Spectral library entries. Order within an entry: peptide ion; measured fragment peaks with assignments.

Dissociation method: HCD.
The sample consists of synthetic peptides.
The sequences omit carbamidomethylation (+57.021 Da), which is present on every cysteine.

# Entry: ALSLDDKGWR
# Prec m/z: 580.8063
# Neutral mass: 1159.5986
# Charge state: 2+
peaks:
129.102 <4>
147.113 <2>
157.133 <24> [a2]
173.128 <3> [internal LS-CO]
175.118 <7> [y1]
185.128 <23> [b2]
189.122 <3>
201.124 <2> [internal LS]
219.111 <3>
254.150 <4> [b3-H2O]
272.160 <12> [b3]
280.165 <4>
284.126 <2>
302.934 <2>
316.149 <4> [internal SLD]
339.239 <2>
357.248 <2>
367.235 <6> [b4-H2O]
395.193 <5>
406.408 <2>
413.203 <4>
418.219 <10> [y3]
433.217 <3>
445.232 <15> [y7++]
448.252 <2>
459.759 <2>
464.219 <2>
479.740 <2> [y8-H2O++]
488.745 <100> [y8++]
494.242 <4>
494.755 <2>
495.240 <5>
500.271 <6> [b5]
501.281 <3>
505.269 <4>
535.287 <3>
536.230 <3>
544.259 <2>
545.288 <14> [y9++]
546.317 <20> [y4]
552.780 <6>
553.297 <8>
562.314 <11>
562.783 <3>
563.285 <35>
571.307 <5>
571.805 <47> [precursor-H2O++]
572.798 <2>
589.751 <2>
615.297 <11> [b6]
661.334 <12> [y5]
704.365 <2>
730.369 <2>
743.399 <4> [b7]
776.369 <23> [y6]
782.395 <2>
803.443 <2>
842.461 <3>
889.447 <12> [y7]
958.485 <3>
976.484 <44> [y8]
986.478 <3>
987.509 <3>
1056.461 <2>
END
Reliability: confident

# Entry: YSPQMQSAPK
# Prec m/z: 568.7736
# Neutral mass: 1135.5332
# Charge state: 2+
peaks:
129.102 <2> [y1-H2O]
136.076 <5> [immonium Y]
147.113 <1> [y1]
175.119 <1>
223.108 <8> [a2]
226.119 <2> [internal PQ]
244.165 <4> [y2]
251.103 <8> [b2]
368.191 <1>
435.212 <3> [y8-NH3++]
443.726 <100> [y8++]
487.243 <7> [y9++]
559.287 <3>
559.770 <5> [precursor-H2O++]
661.334 <4> [y6]
680.269 <1>
683.303 <1>
722.346 <1>
789.388 <2> [y7]
796.387 <1>
886.445 <20> [y8]
965.470 <1>
973.480 <1> [y9]
END
Reliability: confident